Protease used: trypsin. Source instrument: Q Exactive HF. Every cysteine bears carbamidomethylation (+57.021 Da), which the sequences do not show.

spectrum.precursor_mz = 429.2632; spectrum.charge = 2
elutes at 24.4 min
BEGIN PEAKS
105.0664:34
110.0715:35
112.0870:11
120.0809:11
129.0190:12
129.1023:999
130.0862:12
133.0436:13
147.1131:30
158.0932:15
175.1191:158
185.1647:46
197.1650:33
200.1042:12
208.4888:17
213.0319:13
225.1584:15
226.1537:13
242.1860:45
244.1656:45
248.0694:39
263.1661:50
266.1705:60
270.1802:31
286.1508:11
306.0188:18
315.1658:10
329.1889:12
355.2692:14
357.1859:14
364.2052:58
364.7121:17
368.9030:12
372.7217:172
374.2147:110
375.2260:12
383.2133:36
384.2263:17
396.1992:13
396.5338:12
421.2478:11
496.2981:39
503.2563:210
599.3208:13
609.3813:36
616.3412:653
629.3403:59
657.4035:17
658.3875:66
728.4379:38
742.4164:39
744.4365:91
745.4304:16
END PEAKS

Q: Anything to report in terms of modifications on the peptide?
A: No, none to report.

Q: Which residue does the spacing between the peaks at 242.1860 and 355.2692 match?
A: The spacing comes out at 113.0832. That corresponds to leucine or isoleucine (L/I), residue mass 113.0841.

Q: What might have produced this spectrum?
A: IKLEAQR 85% or another sequence or form 15%

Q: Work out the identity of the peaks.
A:
y5 616.3412
y4 503.2563
y6^2 372.7217
y1 175.1191
y3 374.2147
y6 744.4365
y6-NH3^2 364.2052
b2 242.1860
b2-NH3 225.1584
y1-NH3 158.0932
y3-NH3 357.1859
b3 355.2692
y5-NH3 599.3208
int AQ 200.1042
y2-NH3 286.1508
immonium R-NH3 112.0870

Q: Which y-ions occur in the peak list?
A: y1, y3, y4, y5 and y6.

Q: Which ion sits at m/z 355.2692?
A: m/z 355.2692, ion b3, the first 3 residues (IKL), charge 1+.

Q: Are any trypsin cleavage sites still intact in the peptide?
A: 1 altogether: after K2.